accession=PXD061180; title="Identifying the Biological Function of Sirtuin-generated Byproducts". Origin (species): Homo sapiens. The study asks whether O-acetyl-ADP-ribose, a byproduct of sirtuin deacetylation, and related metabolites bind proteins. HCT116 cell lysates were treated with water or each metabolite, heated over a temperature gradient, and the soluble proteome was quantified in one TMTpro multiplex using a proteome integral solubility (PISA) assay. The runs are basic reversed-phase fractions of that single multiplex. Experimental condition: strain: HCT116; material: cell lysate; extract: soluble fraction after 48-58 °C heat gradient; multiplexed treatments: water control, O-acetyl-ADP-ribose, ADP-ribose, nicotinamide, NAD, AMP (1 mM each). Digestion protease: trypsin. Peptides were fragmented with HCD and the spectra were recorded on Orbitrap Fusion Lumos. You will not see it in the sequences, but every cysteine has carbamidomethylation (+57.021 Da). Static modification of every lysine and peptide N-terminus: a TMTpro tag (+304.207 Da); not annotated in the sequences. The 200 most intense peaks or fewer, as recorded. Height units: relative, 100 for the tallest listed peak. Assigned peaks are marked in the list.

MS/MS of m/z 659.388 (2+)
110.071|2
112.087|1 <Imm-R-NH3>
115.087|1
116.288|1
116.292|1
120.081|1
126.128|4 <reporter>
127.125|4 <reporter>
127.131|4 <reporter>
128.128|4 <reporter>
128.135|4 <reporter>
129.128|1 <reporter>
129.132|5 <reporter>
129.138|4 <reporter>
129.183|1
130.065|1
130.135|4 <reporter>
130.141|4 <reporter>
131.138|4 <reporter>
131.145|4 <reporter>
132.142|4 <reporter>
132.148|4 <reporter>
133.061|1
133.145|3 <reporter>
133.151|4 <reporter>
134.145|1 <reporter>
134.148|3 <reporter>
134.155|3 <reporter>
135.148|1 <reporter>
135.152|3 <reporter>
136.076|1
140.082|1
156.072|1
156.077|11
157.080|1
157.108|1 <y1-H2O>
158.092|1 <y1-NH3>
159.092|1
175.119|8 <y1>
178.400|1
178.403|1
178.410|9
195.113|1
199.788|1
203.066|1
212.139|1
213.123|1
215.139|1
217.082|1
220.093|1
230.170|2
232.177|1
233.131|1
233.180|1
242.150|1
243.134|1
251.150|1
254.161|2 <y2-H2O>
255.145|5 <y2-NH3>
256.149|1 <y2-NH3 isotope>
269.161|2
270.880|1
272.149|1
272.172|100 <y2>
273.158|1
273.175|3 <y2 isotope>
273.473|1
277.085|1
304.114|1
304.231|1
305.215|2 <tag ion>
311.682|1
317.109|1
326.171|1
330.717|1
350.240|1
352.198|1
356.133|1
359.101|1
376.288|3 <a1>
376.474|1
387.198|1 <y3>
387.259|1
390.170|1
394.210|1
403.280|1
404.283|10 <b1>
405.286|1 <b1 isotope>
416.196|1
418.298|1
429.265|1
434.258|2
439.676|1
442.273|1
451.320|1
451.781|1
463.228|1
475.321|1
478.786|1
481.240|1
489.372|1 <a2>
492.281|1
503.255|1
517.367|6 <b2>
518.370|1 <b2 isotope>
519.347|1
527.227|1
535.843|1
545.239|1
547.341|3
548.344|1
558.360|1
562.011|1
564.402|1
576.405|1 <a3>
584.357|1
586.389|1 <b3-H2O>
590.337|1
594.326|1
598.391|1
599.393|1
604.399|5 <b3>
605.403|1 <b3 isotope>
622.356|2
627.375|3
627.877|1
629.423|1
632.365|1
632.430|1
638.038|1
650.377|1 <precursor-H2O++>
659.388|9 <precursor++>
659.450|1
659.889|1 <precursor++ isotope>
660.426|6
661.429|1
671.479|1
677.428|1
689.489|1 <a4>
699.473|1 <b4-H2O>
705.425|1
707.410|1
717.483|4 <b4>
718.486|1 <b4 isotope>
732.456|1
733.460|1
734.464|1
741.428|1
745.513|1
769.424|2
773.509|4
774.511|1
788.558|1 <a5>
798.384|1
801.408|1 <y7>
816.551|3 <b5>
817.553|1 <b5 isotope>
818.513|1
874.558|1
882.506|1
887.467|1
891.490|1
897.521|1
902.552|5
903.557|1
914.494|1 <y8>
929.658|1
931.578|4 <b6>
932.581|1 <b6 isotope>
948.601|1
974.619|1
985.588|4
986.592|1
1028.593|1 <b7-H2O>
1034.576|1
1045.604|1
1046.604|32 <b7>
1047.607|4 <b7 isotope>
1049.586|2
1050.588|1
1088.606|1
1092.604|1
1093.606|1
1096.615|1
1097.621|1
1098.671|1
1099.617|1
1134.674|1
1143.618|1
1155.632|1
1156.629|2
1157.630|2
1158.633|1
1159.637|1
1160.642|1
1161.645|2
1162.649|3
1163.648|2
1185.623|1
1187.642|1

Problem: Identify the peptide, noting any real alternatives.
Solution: VLSLVDDPR
How sure: very high, 99%